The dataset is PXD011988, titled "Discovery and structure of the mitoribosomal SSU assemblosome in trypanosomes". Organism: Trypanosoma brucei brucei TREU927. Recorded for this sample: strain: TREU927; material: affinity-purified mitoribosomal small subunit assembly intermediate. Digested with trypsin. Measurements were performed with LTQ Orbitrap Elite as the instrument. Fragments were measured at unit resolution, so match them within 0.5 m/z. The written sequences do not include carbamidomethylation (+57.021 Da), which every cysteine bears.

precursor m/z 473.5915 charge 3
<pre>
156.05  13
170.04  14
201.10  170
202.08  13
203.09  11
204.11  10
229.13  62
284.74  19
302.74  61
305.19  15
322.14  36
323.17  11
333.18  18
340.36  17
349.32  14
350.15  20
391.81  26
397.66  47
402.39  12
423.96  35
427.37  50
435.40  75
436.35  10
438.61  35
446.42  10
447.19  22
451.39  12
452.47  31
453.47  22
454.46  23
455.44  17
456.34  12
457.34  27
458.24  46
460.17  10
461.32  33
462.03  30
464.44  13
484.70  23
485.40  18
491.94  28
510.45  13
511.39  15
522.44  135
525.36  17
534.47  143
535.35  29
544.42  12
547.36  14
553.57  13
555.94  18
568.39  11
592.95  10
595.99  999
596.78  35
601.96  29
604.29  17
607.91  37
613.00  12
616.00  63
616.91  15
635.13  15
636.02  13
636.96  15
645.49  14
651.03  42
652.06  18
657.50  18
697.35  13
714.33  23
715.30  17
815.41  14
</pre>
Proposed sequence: DIFGRPEFPGKR (confidence 0.85); anything else (confidence 0.15)
PTMs: none
Formula: C65H99N19O17
Intensity explained: 48%
Cleavages seen: 4 of 11
Precursor neutral mass: 1417.753 Da
Fragment annotation:
* 457.34 = y4
* 302.74 = y5 2+
* 522.44 = y9 2+
* 595.99 = y10 2+
* 229.13 = b2
* 201.10 = a2